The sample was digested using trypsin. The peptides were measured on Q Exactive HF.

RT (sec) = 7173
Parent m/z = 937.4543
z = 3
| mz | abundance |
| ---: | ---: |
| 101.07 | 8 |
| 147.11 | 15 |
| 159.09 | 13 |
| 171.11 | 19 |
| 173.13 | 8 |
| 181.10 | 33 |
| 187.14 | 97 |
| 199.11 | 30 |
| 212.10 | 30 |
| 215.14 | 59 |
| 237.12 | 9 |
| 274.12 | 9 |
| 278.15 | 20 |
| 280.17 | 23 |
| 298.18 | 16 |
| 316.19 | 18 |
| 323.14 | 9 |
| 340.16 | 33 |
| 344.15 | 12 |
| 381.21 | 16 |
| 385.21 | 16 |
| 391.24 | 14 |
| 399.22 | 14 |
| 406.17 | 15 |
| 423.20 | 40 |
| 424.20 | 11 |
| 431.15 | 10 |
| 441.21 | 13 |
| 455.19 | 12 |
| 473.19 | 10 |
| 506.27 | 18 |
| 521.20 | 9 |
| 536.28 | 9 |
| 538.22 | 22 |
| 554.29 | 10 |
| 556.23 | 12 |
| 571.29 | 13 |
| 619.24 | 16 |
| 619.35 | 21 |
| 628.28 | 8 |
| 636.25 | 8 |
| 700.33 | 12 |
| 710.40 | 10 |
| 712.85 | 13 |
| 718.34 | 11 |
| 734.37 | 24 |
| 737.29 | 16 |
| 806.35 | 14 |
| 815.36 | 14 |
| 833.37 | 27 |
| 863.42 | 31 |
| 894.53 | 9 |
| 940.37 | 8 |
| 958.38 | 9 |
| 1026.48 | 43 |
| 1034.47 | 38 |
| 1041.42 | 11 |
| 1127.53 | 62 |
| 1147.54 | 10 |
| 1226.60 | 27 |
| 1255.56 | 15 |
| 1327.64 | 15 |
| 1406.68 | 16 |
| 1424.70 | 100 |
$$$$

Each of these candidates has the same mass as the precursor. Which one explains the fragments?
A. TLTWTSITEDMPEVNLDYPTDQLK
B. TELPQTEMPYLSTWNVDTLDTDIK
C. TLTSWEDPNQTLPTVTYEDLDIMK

Candidate C. In terms of matched b and y ions, the counts are 3 for A, 1 for B and 17 for C.

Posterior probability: 99%
Assigned peaks: Q immonium (101.07), y1 (147.11), W immonium (159.09), PT-CO internal (171.11), PT-H2O internal (181.10), a2 (187.14), PT internal (199.11), PN internal (212.10), b2 (215.14), SW internal (274.12), y2 (278.15), b3-H2O (298.18), b3 (316.19), PNQ internal (340.16), b4-H2O (385.21), y3 (391.24), PTVT internal (399.22), WED internal (431.15), PNQT internal (441.21), DPNQ internal (455.19), EDLD internal (473.19), y4 (506.27), b5-H2O (571.29), y5 (619.35), b6-H2O (700.33), y12 2+ (712.85), b6 (718.34), y6 (734.37), b7-H2O (815.36), b7 (833.37), y7 (863.42), y8 (1026.48), y9 (1127.53), y10 (1226.60), b11-H2O (1255.56), y11 (1327.64), y12-H2O (1406.68), y12 (1424.70)